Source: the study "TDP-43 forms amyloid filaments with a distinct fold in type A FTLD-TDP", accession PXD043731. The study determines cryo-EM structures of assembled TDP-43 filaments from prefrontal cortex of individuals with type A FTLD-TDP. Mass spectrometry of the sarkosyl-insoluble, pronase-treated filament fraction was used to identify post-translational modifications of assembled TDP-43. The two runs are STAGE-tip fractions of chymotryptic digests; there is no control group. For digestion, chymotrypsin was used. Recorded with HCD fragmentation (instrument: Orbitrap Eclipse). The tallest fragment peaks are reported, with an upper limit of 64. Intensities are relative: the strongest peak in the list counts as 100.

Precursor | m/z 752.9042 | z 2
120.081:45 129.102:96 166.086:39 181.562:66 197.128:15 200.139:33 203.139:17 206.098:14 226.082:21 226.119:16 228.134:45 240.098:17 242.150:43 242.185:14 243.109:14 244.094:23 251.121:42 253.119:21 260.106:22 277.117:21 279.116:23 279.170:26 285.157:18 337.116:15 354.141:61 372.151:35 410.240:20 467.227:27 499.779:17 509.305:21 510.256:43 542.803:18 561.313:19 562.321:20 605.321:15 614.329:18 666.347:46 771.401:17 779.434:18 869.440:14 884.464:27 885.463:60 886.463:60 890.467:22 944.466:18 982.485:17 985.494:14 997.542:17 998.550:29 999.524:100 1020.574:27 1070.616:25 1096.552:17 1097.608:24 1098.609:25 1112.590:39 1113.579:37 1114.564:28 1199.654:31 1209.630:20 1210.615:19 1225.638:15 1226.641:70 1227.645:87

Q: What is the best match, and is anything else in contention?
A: ENQLLQIGVKSEF (high, 99%)

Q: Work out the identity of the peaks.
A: b3-H2O+ = 354.141 | y6+ = 666.347 | F immonium = 120.081 | y4+ = 510.256 | y1+ = 166.086 | b3+ = 372.151 | b4-H2O+ = 467.227 | y9+ = 1020.574 | b2+ = 244.094 | y8-NH3+ = 890.467 | b2-H2O+ = 226.082 | y2-H2O+ = 277.117 | b10++ = 562.321 | y7+ = 779.434

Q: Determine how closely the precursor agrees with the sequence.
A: Compared with the calculated m/z (752.9039), the error amounts to +0.4 ppm.

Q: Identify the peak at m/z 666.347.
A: You are looking at y6+ at m/z 666.347, which corresponds to the last 6 residues (GVKSEF), charge 1+.